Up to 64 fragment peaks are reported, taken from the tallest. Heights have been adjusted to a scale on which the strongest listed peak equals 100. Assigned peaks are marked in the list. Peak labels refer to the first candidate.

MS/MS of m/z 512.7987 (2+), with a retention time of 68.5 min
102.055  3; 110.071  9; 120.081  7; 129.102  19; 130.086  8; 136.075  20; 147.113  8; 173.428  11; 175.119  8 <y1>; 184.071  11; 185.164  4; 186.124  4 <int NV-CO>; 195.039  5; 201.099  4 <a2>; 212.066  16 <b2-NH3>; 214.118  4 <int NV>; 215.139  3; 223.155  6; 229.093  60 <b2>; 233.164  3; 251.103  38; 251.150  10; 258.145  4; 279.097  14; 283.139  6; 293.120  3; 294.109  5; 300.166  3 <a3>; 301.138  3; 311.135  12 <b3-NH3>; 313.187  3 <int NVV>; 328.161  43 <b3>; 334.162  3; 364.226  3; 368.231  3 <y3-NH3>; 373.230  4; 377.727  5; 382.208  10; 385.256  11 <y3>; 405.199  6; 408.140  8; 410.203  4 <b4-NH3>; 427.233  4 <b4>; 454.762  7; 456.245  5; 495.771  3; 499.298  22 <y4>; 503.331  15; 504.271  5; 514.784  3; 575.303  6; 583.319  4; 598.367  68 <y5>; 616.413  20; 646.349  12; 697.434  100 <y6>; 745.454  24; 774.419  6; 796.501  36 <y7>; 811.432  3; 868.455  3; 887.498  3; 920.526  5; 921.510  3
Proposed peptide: NNVVVNPLR
How sure: 99%
Calculated monoisotopic mass: 1023.5825 Da
Explained intensity: 53%
Cleavages seen: 6 of 8
Precursor neutral mass: 1023.583 Da
Residues the ladder does not order: P7-L8

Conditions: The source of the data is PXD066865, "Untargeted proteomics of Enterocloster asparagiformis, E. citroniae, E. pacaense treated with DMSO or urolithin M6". Sample details: material: cell lysate; treatment: vehicle (DMSO); time: 4 h. Digested with trypsin. The mass spectrometer used for acquisition was Orbitrap Fusion.